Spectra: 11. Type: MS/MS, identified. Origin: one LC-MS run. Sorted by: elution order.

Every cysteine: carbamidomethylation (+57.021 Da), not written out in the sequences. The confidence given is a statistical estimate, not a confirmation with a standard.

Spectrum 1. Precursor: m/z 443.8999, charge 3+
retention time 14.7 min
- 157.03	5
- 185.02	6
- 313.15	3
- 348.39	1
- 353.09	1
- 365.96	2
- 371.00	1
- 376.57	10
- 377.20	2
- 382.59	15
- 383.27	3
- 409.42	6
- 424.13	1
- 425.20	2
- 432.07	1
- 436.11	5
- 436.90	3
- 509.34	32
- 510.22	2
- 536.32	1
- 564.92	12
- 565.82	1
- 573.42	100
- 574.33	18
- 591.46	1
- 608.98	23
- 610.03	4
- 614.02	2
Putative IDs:
1) LAQEASQEAARR - high
Mods: none
Molecular formula: C53H92N20O20
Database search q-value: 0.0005
Peak identities: 185.02 (b2) | 313.15 (b3) | 376.57 (y10-H2O+++) | 382.59 (y10+++) | 409.42 (y7++) | 509.34 (y9++) | 573.42 (y10++) | 608.98 (y11++)

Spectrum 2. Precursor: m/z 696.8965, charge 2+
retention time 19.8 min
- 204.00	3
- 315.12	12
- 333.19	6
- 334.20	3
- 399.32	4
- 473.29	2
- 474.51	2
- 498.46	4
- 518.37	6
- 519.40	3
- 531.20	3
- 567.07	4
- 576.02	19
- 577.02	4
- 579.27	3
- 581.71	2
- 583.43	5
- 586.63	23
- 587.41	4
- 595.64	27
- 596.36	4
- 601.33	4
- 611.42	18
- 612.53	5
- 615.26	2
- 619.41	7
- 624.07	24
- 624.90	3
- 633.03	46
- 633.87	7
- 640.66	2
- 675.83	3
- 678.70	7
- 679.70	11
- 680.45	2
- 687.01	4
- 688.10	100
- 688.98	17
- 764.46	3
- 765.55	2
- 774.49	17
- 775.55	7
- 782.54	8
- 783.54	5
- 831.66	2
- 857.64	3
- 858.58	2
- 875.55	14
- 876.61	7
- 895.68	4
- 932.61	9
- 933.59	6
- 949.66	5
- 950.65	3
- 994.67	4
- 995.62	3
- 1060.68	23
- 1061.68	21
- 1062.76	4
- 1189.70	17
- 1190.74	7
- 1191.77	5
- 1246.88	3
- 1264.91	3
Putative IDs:
1) IERVIYTGKEGK - very high
Mods: none
Molecular formula: C62H105N17O19
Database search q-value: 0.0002
Species: Homo sapiens
Peak identities: 315.12 (y3-H2O) | 333.19 (y3) | 399.32 (b3) | 518.37 (y5) | 576.02 (y10++) | 583.43 (a5) | 595.64 (b10++) | 601.33 (y6-H2O) | 611.42 (b5) | 612.53 (b5 13C) | 619.41 (y6) | 624.07 (b11++) | 688.10 (p-H2O++) | 764.46 (y7-H2O) | 774.49 (b6) | 775.55 (b6 13C) | 782.54 (y7) | 783.54 (y7 13C) | 857.64 (b7-H2O) | 875.55 (b7) | 876.61 (b7 13C) | 932.61 (b8) | 933.59 (b8 13C) | 994.67 (y9) | 995.62 (y9 13C) | 1060.68 (b9) | 1189.70 (b10) | 1190.74 (b10 13C)

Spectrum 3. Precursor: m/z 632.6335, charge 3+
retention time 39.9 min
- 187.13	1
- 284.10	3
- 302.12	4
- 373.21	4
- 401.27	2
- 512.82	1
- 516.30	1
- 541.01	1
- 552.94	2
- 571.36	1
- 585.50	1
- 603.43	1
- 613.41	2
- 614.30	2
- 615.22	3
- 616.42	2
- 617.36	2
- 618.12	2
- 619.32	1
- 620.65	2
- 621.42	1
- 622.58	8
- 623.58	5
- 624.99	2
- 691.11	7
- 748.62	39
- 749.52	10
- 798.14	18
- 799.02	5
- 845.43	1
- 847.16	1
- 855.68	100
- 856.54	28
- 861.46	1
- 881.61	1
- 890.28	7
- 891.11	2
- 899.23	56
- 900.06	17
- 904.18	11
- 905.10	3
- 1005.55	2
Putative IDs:
1) VSDVDEFGSVEAQEEKK - high
Mods: none
Molecular formula: C80H126N20O33
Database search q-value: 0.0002
Species: Homo sapiens
Peak identities: 284.10 (b3-H2O) | 302.12 (b3) | 373.21 (a4) | 401.27 (b4) | 552.94 (y10++) | 691.11 (y12++) | 748.62 (y13++) | 798.14 (y14++) | 855.68 (y15++) | 899.23 (y16++)

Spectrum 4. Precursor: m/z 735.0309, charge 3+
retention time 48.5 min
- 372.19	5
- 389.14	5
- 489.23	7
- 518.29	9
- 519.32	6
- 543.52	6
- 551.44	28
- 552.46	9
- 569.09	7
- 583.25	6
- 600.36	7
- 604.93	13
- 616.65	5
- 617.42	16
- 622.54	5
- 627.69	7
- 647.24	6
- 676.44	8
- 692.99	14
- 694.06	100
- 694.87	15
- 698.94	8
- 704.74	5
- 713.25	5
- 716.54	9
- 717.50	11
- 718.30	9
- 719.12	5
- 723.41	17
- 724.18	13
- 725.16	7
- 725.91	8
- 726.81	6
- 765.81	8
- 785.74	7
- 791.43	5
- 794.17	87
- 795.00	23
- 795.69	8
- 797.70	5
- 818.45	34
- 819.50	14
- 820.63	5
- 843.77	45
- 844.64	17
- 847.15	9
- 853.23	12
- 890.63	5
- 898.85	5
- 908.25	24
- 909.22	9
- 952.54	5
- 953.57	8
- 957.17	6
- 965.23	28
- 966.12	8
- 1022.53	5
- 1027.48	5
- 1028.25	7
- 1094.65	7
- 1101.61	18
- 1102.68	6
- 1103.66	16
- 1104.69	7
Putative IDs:
1) CNNEVGNTLTLEQLKAENR - high
Mods: only the fixed ones
Molecular formula: C89H151N29O34S
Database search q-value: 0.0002
Peak identities: 372.19 (b3-NH3) | 389.14 (b3) | 489.23 (y4) | 518.29 (b4) | 617.42 (y5 or b5) | 765.81 (y13++) | 794.17 (y14++ or b14++) | 843.77 (y15++) | 908.25 (y16++) | 965.23 (y17++) | 1103.66 (b10) | 1104.69 (b10 13C)

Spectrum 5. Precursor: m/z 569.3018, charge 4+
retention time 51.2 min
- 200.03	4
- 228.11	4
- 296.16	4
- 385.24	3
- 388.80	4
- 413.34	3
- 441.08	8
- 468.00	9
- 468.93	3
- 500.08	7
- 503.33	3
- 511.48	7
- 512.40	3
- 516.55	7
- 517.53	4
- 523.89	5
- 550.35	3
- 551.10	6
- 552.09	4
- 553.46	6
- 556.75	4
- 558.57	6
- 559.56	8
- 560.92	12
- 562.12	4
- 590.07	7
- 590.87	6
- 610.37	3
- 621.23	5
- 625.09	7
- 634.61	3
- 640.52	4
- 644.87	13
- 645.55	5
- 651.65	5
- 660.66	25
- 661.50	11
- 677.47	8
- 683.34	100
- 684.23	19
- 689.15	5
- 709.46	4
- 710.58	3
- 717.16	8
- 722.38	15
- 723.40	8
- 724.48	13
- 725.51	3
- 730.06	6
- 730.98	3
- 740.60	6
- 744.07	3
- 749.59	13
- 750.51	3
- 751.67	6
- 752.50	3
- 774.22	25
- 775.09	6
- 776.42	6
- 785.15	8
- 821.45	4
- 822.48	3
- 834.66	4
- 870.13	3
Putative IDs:
1) NLDAGKAGVEVDDRGFIRVDK - very high
Mods: none
Molecular formula: C97H160N30O33
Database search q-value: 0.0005
Peak identities: 228.11 (b2) | 559.56 (y15+++) | 644.87 (y18+++) | 660.66 (y11++) | 683.34 (y19+++) | 749.59 (b15++) | 774.22 (y13++)

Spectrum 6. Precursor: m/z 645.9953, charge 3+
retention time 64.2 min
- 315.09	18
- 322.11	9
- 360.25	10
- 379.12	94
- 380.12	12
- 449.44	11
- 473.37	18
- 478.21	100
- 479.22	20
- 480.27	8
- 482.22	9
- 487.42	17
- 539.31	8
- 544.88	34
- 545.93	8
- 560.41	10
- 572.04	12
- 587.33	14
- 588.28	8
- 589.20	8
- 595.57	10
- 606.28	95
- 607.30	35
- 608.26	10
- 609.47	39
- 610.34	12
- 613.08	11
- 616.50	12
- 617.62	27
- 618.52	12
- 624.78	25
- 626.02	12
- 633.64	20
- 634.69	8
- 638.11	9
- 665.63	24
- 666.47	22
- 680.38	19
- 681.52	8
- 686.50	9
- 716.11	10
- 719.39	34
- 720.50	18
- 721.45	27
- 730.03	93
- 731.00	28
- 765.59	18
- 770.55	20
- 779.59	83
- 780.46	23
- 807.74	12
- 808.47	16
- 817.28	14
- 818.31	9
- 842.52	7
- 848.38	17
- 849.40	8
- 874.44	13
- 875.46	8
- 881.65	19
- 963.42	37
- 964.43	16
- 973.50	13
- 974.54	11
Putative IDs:
1) VPKDVFMGVDELQVGM[Oxidation]R - very high
Mods: oxidation on M16
Molecular formula: C84H138N22O26S2
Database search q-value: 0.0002
Peak identities: 322.11 (y2) | 379.12 (y3) | 380.12 (y3 13C) | 478.21 (y4) | 479.22 (y4 13C) | 482.22 (y8++) | 487.42 (b9++) | 539.31 (b5) | 544.88 (b10++) | 560.41 (y10++) | 589.20 (y5-NH3) | 606.28 (y5) | 607.30 (y5 13C) | 609.47 (b11++) | 719.39 (y6) | 720.50 (y6 13C) | 730.03 (b13++) | 770.55 (b14-H2O++) | 779.59 (b14++) | 848.38 (y7) | 849.40 (y7 13C) | 874.44 (b8) | 875.46 (b8 13C) | 881.65 (b16++) | 963.42 (y8) | 964.43 (y8 13C) | 973.50 (b9)

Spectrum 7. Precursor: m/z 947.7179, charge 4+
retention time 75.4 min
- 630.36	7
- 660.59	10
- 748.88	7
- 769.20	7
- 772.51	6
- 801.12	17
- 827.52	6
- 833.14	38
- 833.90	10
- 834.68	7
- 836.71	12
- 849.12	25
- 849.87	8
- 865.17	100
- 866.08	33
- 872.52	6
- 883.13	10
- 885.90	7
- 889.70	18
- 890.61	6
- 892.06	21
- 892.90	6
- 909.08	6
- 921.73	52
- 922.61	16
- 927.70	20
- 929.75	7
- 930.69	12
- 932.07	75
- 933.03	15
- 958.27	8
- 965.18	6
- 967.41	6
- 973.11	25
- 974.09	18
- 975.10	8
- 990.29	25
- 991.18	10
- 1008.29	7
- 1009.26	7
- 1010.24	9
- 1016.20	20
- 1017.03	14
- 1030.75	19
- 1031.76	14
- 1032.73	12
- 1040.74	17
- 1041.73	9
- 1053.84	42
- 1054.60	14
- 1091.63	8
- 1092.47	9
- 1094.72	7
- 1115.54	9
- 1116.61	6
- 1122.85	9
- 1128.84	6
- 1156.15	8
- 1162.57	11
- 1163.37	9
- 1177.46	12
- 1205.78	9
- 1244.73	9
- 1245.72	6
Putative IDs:
1) CVEQIIEKDEGPFYTHLGAGPNVAAIREIM[Oxidation]EER - very high
Mods: oxidation on M30
Molecular formula: C164H259N45O54S2
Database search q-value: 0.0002
Species: Homo sapiens
Peak identities: 630.36 (b5) | 660.59 (y18+++) | 772.51 (y13++) | 801.12 (y14++) | 836.71 (y15++) | 865.17 (y16++) | 872.52 (b7) | 892.06 (y24+++) | 921.73 (y17++) | 973.11 (y26+++) | 990.29 (y18++) | 1030.75 (b17++) | 1040.74 (y19++) | 1053.84 (y28+++) | 1091.63 (y8) | 1094.72 (b19++) | 1115.54 (b9) | 1116.61 (b9 13C) | 1162.57 (y9)

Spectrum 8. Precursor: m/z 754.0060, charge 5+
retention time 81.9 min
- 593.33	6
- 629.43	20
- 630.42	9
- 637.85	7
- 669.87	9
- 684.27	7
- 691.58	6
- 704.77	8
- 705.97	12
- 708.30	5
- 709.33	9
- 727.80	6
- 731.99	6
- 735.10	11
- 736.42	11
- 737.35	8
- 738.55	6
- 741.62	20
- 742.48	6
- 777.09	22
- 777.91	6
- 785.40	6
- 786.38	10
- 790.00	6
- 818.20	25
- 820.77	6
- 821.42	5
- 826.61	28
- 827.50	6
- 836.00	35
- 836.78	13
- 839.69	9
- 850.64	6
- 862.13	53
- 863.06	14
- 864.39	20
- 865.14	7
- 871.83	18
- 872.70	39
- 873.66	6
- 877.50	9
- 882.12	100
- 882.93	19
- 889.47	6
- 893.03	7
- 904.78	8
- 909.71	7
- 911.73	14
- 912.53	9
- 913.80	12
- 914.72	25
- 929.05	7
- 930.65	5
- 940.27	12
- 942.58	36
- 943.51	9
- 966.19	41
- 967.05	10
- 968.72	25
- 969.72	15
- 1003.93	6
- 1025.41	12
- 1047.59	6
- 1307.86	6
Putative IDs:
1) IEALAEDFSDKHHALFLGRGDQYPIALEGALKLK - high
Mods: none
Molecular formula: C172H269N45O50
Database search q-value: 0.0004
Peak identities: 629.43 (y6) | 630.42 (y6 13C) | 735.10 (y20+++) | 839.69 (b15++) | 889.47 (b8) | 942.58 (y9) | 943.51 (y9 13C) | 966.19 (b26+++) | 1307.86 (b23++)

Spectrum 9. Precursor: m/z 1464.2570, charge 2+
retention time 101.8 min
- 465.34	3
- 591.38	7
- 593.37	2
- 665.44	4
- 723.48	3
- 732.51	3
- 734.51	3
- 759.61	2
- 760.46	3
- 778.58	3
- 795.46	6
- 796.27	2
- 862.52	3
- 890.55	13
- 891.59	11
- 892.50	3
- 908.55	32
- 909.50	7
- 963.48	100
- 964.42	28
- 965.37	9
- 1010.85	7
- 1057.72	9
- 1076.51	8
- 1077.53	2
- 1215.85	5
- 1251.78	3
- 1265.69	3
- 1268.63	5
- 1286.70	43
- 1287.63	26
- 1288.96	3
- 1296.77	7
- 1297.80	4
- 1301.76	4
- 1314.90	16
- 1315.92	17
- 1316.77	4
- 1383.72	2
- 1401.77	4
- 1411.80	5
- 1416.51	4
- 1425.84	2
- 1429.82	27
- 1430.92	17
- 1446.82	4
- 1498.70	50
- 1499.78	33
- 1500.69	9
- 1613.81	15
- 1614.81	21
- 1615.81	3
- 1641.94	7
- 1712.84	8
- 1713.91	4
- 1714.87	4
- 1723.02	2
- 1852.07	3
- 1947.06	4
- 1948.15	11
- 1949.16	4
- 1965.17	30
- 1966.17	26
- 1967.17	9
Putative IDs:
1) LIAGPAANSLPPIVDPDPLIPCDLMDGR - high
Mods: only the fixed ones
Molecular formula: C129H211N33O40S2
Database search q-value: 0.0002
Species: Homo sapiens
Peak identities: 591.38 (y5) | 778.58 (b9-NH3) | 795.46 (b9) | 796.27 (b9 13C) | 890.55 (b10-H2O) | 908.55 (b10) | 909.50 (b10 13C) | 963.48 (y8) | 964.42 (y8 13C) | 1076.51 (y9) | 1077.53 (y9 13C) | 1215.85 (b13) | 1268.63 (y11-H2O) | 1286.70 (y11) | 1287.63 (y11 13C) | 1296.77 (b14-H2O) | 1314.90 (b14) | 1315.92 (y25++) | 1383.72 (y12-H2O) | 1401.77 (y12) | 1411.80 (b15-H2O) | 1429.82 (b15) | 1430.92 (b15 13C) | 1498.70 (y13) | 1499.78 (y13 13C) | 1613.81 (y14) | 1641.94 (b17) | 1712.84 (y15) | 1713.91 (y15 13C) | 1852.07 (b19) | 1947.06 (b20-H2O) | 1948.15 (b20-NH3) | 1949.16 (b20-NH3 13C) | 1965.17 (b20) | 1966.17 (b20 13C)

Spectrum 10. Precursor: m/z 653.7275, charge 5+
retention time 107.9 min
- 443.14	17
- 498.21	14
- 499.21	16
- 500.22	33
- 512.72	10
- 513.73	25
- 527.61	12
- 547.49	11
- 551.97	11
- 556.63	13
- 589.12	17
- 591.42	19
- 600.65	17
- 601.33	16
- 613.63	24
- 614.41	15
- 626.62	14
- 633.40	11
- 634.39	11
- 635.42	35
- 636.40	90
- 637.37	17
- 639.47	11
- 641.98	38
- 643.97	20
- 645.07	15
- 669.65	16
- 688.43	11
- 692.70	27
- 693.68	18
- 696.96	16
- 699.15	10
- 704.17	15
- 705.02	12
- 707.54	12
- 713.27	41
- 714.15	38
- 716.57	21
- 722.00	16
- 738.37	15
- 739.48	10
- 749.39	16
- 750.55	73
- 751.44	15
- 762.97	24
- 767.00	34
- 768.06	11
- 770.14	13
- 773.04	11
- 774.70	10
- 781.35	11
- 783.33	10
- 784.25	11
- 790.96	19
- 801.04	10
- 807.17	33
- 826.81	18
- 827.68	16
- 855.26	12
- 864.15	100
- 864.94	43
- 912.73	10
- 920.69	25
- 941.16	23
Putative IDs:
1) SLIAGHMTEIMQLLNLDLADDSLMETPHR - high
Mods: none
Molecular formula: C139H230N38O46S3
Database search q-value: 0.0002
Peak identities: 636.40 (y11++) | 639.47 (y5) | 713.27 (b13++) | 750.55 (y13++) | 807.17 (y14++) | 864.15 (y15++) | 920.69 (y16++) | 941.16 (b17++)

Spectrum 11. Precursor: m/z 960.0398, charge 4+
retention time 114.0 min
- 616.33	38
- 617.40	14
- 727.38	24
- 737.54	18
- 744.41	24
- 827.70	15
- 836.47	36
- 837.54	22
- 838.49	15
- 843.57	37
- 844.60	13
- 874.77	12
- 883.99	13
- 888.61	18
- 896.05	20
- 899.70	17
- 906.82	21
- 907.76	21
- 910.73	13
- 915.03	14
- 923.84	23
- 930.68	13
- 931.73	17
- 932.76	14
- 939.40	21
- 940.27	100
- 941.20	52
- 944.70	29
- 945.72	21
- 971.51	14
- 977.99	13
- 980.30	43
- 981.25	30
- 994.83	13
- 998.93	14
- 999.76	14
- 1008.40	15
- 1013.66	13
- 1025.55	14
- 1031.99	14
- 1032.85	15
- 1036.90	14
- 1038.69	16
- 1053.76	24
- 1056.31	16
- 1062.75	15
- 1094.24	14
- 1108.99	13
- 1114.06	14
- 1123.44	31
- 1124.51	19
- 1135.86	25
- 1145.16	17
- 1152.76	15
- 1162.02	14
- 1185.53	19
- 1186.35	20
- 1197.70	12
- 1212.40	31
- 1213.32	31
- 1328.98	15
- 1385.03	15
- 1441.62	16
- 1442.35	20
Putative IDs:
1) GKIDPILVPDPAQVAEMLAPVLTGNDLILVQGAGNIGK - high
Mods: none
Molecular formula: C172H290N44O52S
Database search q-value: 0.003
Peak identities: 616.33 (y7) | 617.40 (y7 13C) | 727.38 (y8-NH3) | 737.54 (b7) | 744.41 (y8) | 836.47 (b8) | 837.54 (b8 13C) | 843.57 (y9) | 844.60 (y9 13C) | 940.27 (y19++) | 944.70 (b18++) | 980.30 (b19++) | 1185.53 (b23++) | 1197.70 (y24++) | 1385.03 (b27++) | 1441.62 (b28++)

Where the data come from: The protease here was trypsin. Instrument = LTQ Orbitrap Elite; fragmentation = CID. Fragment m/z values are accurate only to about 0.5.